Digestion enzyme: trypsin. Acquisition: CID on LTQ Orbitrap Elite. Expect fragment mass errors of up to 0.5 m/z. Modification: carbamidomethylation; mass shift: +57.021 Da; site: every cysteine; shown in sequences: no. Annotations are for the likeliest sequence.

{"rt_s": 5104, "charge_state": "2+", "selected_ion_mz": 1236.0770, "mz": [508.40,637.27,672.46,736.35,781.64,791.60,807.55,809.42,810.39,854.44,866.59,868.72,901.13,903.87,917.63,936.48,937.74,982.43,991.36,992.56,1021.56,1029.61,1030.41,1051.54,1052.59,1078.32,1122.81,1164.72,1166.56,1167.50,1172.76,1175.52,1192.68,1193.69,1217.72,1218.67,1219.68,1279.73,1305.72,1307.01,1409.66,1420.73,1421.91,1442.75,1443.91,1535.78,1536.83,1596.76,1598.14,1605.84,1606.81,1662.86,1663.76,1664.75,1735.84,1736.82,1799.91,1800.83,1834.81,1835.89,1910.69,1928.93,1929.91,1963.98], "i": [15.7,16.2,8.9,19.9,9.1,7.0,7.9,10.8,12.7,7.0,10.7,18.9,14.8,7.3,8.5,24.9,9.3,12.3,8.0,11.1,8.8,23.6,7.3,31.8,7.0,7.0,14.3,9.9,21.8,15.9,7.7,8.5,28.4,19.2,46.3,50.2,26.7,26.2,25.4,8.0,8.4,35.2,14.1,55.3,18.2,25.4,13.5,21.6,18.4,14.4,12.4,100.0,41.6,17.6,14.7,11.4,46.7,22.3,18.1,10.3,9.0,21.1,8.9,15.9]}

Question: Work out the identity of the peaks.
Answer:
508.40	y4
637.27	y5 +E
736.35	y6 +V
807.55	y7 +A
936.48	y8 +E
1051.54	y9 +D
1166.56	y10 +D
1279.73	y11 +L
1442.75	y12 +Y
1605.84	y13 +Y
1662.86	y14 +G
1799.91	y15 +H
1928.93	y16 +E
1021.56	y17++ +I
1122.81	y19++ +TT
672.46	b7
809.42	b8 +H
866.59	b9 +G
1029.61	b10 +Y
1192.68	b11 +Y
1305.72	b12 +L
1420.73	b13 +D
1535.78	b14 +D
1735.84	b16 +EA
1834.81	b17 +V
1963.98	b18 +E
791.60	b8-H2O
1030.41	b10 isotope
1052.59	y9 isotope
1167.50	y10 isotope
1193.69	b11 isotope
1421.91	b13 isotope
1443.91	y12 isotope
1536.83	b14 isotope
1606.81	y13 isotope
1663.76	y14 isotope
1736.82	b16 isotope
1800.83	y15 isotope
1835.89	b17 isotope
1929.91	y16 isotope

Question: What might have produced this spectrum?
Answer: AGVTTIEHGYYLDDEAVEMMVK
P(correct): 99%
Lower-ranked matches: none close